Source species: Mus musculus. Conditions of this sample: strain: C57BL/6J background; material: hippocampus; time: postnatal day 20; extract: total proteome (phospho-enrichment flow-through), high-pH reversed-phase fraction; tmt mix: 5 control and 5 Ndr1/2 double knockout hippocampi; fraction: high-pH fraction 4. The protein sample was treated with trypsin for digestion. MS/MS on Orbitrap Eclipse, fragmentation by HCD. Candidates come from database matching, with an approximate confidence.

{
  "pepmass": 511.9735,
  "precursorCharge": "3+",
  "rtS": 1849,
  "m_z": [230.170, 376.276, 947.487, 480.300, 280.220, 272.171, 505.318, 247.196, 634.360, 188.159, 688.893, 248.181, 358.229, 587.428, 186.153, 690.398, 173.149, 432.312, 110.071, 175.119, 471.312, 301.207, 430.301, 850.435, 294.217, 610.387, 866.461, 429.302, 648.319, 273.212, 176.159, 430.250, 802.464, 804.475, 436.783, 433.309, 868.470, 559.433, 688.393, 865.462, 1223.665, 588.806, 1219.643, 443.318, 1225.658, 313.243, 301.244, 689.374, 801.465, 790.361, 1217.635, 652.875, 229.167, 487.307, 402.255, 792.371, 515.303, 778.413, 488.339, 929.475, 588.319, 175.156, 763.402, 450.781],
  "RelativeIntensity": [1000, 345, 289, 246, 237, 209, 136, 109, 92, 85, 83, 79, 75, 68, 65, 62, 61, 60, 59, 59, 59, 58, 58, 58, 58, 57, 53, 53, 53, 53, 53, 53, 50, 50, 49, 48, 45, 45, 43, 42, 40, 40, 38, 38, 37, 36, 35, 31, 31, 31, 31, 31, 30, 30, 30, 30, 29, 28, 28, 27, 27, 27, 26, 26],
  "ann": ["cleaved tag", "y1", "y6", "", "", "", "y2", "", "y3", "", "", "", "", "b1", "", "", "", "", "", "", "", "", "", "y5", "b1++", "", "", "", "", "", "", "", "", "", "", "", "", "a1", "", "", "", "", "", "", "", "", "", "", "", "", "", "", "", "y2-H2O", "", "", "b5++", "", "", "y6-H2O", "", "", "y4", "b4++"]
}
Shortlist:
* (+229.16)-K(+229.16)PSEEEK(+229.16), firm, 99%
Mods: a TMT 6/10/11-plex tag on the N-terminus, a TMT 6/10/11-plex tag on K1 and a TMT 6/10/11-plex tag on K7
Chemical formula: C59[13C]12H119N12[15N]3O21
Monoisotopic mass: 1532.9019 Da
Explained intensity: 43%
Organism: Mus musculus